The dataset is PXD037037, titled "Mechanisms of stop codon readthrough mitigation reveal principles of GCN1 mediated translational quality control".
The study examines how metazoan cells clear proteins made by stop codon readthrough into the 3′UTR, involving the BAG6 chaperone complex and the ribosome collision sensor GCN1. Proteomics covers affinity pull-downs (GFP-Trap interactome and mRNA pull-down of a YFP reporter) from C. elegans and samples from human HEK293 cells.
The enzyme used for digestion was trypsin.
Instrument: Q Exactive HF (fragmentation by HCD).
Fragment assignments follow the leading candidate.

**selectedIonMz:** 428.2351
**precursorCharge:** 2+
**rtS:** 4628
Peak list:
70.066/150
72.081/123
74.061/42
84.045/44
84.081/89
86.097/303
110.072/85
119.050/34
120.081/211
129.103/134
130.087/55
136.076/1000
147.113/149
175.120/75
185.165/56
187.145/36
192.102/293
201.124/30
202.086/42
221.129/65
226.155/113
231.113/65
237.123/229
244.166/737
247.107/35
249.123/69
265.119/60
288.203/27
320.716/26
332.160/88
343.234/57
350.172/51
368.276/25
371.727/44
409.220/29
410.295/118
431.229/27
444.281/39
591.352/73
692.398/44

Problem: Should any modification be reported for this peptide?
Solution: Modifications to report: none.

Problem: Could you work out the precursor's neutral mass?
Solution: Result 854.456 Da; calc: (m/z − 1.00728) × 2.

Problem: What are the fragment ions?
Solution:
- y1, 147.113
- y2, 244.166
- y3, 343.234
- y4, 444.281
- y5, 591.352
- y6, 692.398
- b2, 265.119
- y1-H2O, 129.103
- y1-NH3, 130.087
- y2-H2O, 226.155
- b2-H2O, 247.107
- a2, 237.123
- int TV, 201.124
- int TF-CO, 221.129
- int TF-H2O, 231.113
- int TF, 249.123
- int TFT-H2O, 332.160
- int TFT, 350.172
- immonium P, 70.066
- immonium V, 72.081
- immonium T, 74.061
- immonium K-NH3, 84.081
- immonium F, 120.081
- immonium Y, 136.076

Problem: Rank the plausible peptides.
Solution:
1) YTFTVPK 99%

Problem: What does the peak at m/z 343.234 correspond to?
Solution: m/z: 343.234 | Ion: y3 | Description: the last 3 residues (VPK), charge 1+

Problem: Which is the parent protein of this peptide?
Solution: CUB_2 domain-containing protein (C49C3.9, Q9XUF6, Caenorhabditis elegans), residues 53 to 59.

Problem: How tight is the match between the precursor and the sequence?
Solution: With a calculated m/z of 428.2342, the error comes to +2.2 ppm.

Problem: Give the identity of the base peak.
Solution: Peak m/z 136.076 -> immonium Y: the immonium ion of tyrosine.